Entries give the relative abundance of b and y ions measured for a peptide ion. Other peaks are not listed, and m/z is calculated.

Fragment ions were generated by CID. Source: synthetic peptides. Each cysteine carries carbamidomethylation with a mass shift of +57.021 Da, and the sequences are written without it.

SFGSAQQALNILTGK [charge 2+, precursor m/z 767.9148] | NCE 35
{235.108, 31} <b2+>,{292.129, 42} <b3+>,{305.182, 422} <y3+>,{379.161, 35} <b4+>,{415.261, 74} <y8++>
{418.266, 484} <y4+>,{450.198, 99} <b5+>,{479.290, 4} <y9++>,{531.350, 264} <y5+>,{543.319, 199} <y10++>
{578.257, 100} <b6+>,{578.838, 50} <y11++>,{622.354, 71} <y12++>,{645.393, 776} <y6+>,{650.865, 656} <y13++>
{706.315, 225} <b7+>,{724.399, 135} <y14++>,{758.477, 809} <y7+>,{777.353, 58} <b8+>,{829.514, 1000} <y8+>
{890.437, 267} <b9+>,{957.573, 971} <y9+>,{1004.480, 108} <b10+>,{1085.631, 904} <y10+>,{1117.564, 364} <b11+>
{1156.668, 292} <y11+>,{1230.648, 321} <b12+>,{1243.700, 100} <y12+>,{1300.722, 162} <y13+>,{1331.695, 173} <b13+>
{1388.717, 28} <b14+>,{1447.790, 1} <y14+>

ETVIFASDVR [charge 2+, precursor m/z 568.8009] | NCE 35
{175.119, 36} <y1+>,{231.098, 30} <b2+>,{274.145, 121} <y5++>,{274.187, 121} <y2+>,{330.166, 124} <b3+>
{389.214, 160} <y3+>,{404.222, 45} <y7++>,{443.250, 169} <b4+>,{476.246, 393} <y4+>,{504.280, 13} <y9++>
{547.283, 731} <y5+>,{590.318, 53} <b5+>,{661.356, 66} <b6+>,{694.352, 1000} <y6+>,{748.388, 41} <b7+>
{807.436, 305} <y7+>,{863.415, 56} <b8+>,{906.504, 98} <y8+>,{962.483, 28} <b9+>,{1007.552, 8} <y9+>

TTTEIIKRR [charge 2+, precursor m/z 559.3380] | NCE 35
{175.119, 784} <y1+>,{203.103, 82} <b2+>,{304.150, 10} <b3+>,{331.220, 79} <y2+>,{343.245, 703} <y5++>
{394.232, 4} <b7++>,{407.767, 148} <y6++>,{433.193, 222} <b4+>,{458.290, 382} <y7++>,{459.315, 238} <y3+>
{472.282, 251} <b8++>,{508.814, 198} <y8++>,{546.277, 135} <b5+>,{572.399, 152} <y4+>,{659.361, 111} <b6+>
{685.483, 129} <y5+>,{787.456, 12} <b7+>,{814.526, 18} <y6+>,{915.573, 28} <y7+>,{943.557, 1000} <b8+>

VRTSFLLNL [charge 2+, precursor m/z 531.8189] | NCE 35
{246.145, 287} <y2+>,{256.177, 36} <b2+>,{296.166, 16} <b5++>,{352.708, 11} <b6++>,{357.224, 7} <b3+>
{359.229, 147} <y3+>,{409.250, 102} <b7++>,{444.257, 39} <b4+>,{466.272, 1000} <b8++>,{472.313, 78} <y4+>
{482.285, 2} <y8++>,{591.325, 104} <b5+>,{619.381, 13} <y5+>,{704.409, 357} <b6+>,{706.413, 8} <y6+>
{807.461, 40} <y7+>,{817.493, 730} <b7+>,{931.536, 112} <b8+>,{963.562, 1} <y8+>

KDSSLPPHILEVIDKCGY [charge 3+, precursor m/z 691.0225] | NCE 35
{239.103, 29} <y2+>,{244.129, 60} <b2+>,{266.142, 15} <b5++>,{314.669, 27} <b6++>,{331.161, 22} <b3+>
{363.195, 11} <b7++>,{378.173, 12} <y6++>,{399.133, 125} <y3+>,{418.193, 102} <b4+>,{431.725, 700} <b8++>
{488.267, 588} <b9++>,{492.229, 20} <y8++>,{527.228, 208} <y4+>,{531.277, 340} <b5+>,{544.809, 278} <b10++>
{605.313, 215} <y10++>,{609.330, 456} <b11++>,{628.330, 93} <b6+>,{642.255, 451} <y5+>,{658.864, 1000} <b12++>
{715.406, 408} <b13++>,{725.383, 99} <b7+>,{755.339, 602} <y6+>,{770.895, 467} <y13++>,{772.920, 222} <b14++>
{827.437, 65} <y14++>,{836.967, 244} <b15++>,{854.408, 451} <y7+>,{862.442, 301} <b8+>,{870.953, 34} <y15++>
{914.469, 299} <y16++>,{916.982, 330} <b16++>,{945.493, 692} <b17++>,{971.983, 726} <y17++>,{975.526, 79} <b9+>
{983.450, 417} <y8+>,{1088.610, 35} <b10+>,{1096.534, 447} <y9+>,{1209.618, 97} <y10+>,{1217.652, 17} <b11+>
{1316.721, 16} <b12+>,{1346.677, 7} <y11+>,{1429.805, 12} <b13+>,{1443.730, 7} <y12+>,{1540.783, 8} <y13+>
{1544.832, 3} <b14+>

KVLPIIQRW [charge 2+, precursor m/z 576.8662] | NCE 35
{205.097, 7} <y1+>,{228.171, 36} <b2+>,{332.741, 1} <b6++>,{341.255, 193} <b3+>,{358.216, 5} <y5++>
{361.198, 29} <y2+>,{406.742, 92} <y6++>,{438.307, 6} <b4+>,{463.285, 203} <y7++>,{474.821, 66} <b8++>
{489.257, 44} <y3+>,{512.819, 1} <y8++>,{551.392, 24} <b5+>,{602.341, 66} <y4+>,{664.476, 24} <b6+>
{715.425, 44} <y5+>,{792.534, 13} <b7+>,{812.478, 1000} <y6+>,{925.562, 348} <y7+>,{948.635, 6} <b8+>
{1024.630, 168} <y8+>

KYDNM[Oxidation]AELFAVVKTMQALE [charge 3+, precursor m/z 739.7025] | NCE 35
{261.121, 43} <b4++>,{261.145, 43} <y2+>,{292.166, 1} <b2+>,{332.182, 31} <y3+>,{370.158, 1} <b6++>
{407.193, 6} <b3+>,{434.679, 1} <b7++>,{460.240, 81} <y4+>,{460.250, 81} <y8++>,{491.221, 5} <b8++>
{509.784, 10} <y9++>,{521.235, 10} <b4+>,{545.302, 27} <y10++>,{564.755, 23} <b9++>,{591.281, 37} <y5+>
{600.274, 92} <b10++>,{649.808, 108} <b11++>,{668.271, 23} <b5+>,{675.378, 39} <y12++>,{692.328, 49} <y6+>
{699.342, 110} <b12++>,{739.900, 1} <y13++>,{763.390, 25} <b13++>,{775.418, 12} <y14++>,{813.913, 64} <b14++>
{820.423, 49} <y7+>,{868.351, 5} <b7+>,{879.434, 412} <b15++>,{919.492, 41} <y8+>,{943.463, 363} <b16++>
{963.471, 7} <y17++>,{978.982, 1000} <b17++>,{981.435, 34} <b8+>,{1018.560, 21} <y9+>,{1035.524, 550} <b18++>
{1045.003, 20} <y18++>,{1089.597, 15} <y10+>,{1128.503, 11} <b9+>,{1199.540, 13} <b10+>,{1236.666, 6} <y11+>
{1298.609, 11} <b11+>,{1349.750, 5} <y12+>,{1397.677, 7} <b12+>,{1757.860, 1} <b15+>

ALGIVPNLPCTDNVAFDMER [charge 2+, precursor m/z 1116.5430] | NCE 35
{355.234, 20} <b4+>,{435.202, 15} <y3+>,{454.302, 72} <b5+>,{550.229, 19} <y4+>,{551.355, 8} <b6+>
{665.398, 13} <b7+>,{679.279, 12} <y11++>,{697.297, 13} <y5+>,{727.806, 55} <y12++>,{768.334, 62} <y6+>
{778.482, 117} <b8+>,{784.348, 25} <y13++>,{841.369, 19} <y14++>,{867.403, 7} <y7+>,{875.535, 10} <b9+>
{889.895, 1000} <y15++>,{939.430, 256} <y16++>,{981.446, 52} <y8+>,{995.972, 24} <y17++>,{1024.482, 65} <y18++>
{1035.566, 7} <b10+>,{1096.473, 24} <y9+>,{1136.613, 3} <b11+>,{1197.521, 24} <y10+>,{1251.640, 12} <b12+>
{1357.551, 14} <y11+>,{1365.683, 4} <b13+>,{1454.604, 453} <y12+>,{1464.752, 27} <b14+>,{1535.789, 13} <b15+>
{1567.688, 73} <y13+>,{1681.731, 39} <y14+>,{1682.857, 17} <b16+>,{1778.784, 752} <y15+>,{1797.884, 5} <b17+>
{1877.852, 47} <y16+>,{1928.924, 4} <b18+>

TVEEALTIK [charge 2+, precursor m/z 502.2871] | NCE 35
{147.113, 10} <y1+>,{201.123, 233} <b2+>,{260.197, 32} <y2+>,{273.186, 2} <y5++>,{330.166, 32} <b3+>
{361.245, 88} <y3+>,{402.229, 31} <y7++>,{451.763, 13} <y8++>,{459.209, 28} <b4+>,{474.329, 81} <y4+>
{530.246, 18} <b5+>,{545.366, 52} <y5+>,{643.330, 40} <b6+>,{674.408, 102} <y6+>,{744.377, 20} <b7+>
{803.451, 1000} <y7+>,{857.461, 9} <b8+>,{902.519, 8} <y8+>

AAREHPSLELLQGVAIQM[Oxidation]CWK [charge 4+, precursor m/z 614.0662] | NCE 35
{189.100, 2} <b5+++>,{221.450, 15} <b6+++>,{247.115, 7} <y3++>,{250.461, 3} <b7+++>,{283.146, 10} <b5++>
{288.156, 19} <b8+++>,{299.183, 7} <b3+>,{320.633, 13} <y4++>,{331.170, 17} <b9+++>,{333.192, 56} <y2+>
{368.865, 43} <b10+++>,{384.662, 78} <y5++>,{406.559, 60} <b11+++>,{428.225, 34} <b4+>,{441.204, 130} <y6++>
{449.246, 52} <b12+++>,{468.253, 335} <b13+++>,{476.723, 266} <y7++>,{493.223, 129} <y3+>,{496.251, 51} <b9++>
{501.276, 693} <b14+++>,{524.955, 1000} <b15+++>,{526.257, 78} <y8++>,{552.793, 224} <b10++>,{554.768, 151} <y9++>
{562.649, 182} <b16+++>,{565.284, 107} <b5+>,{605.336, 307} <b17+++>,{609.336, 4} <b11++>,{618.797, 8} <y10++>
{640.258, 267} <y4+>,{654.347, 216} <b18+++>,{662.337, 20} <b6+>,{673.365, 297} <b12++>,{675.339, 22} <y11++>
{701.875, 466} <b13++>,{707.691, 104} <b19+++>,{719.027, 58} <y18+++>,{731.881, 48} <y12++>,{749.369, 38} <b7+>
{751.410, 594} <b14++>,{768.317, 406} <y5+>,{769.717, 360} <b20+++>,{771.061, 79} <y19+++>,{786.928, 824} <b15++>
{796.402, 61} <y13++>,{843.470, 152} <b16++>,{852.944, 31} <y14++>,{862.453, 13} <b8+>,{881.401, 333} <y6+>
{896.460, 20} <y15++>,{907.500, 79} <b17++>,{952.438, 299} <y7+>,{1013.516, 23} <y17++>,{1051.506, 14} <y8+>
{1061.033, 62} <b19++>,{1104.580, 17} <b10+>,{1108.528, 24} <y9+>,{1156.088, 1} <y19++>,{1217.664, 3} <b11+>
{1236.586, 1} <y10+>,{1345.722, 1} <b12+>

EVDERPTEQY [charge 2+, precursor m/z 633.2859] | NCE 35
{182.081, 43} <y1+>,{229.118, 46} <b2+>,{310.140, 203} <y2+>,{315.148, 2} <b5++>,{344.145, 23} <b3+>
{397.196, 3} <y6++>,{414.198, 4} <b7++>,{439.182, 52} <y3+>,{461.717, 24} <y7++>,{473.188, 23} <b4+>
{478.720, 28} <b8++>,{519.230, 78} <y8++>,{540.230, 15} <y4+>,{542.749, 1000} <b9++>,{568.765, 14} <y9++>
{637.283, 26} <y5+>,{726.342, 3} <b6+>,{793.384, 99} <y6+>,{827.389, 69} <b7+>,{922.427, 73} <y7+>
{956.432, 277} <b8+>,{1037.453, 226} <y8+>,{1084.491, 96} <b9+>,{1136.522, 2} <y9+>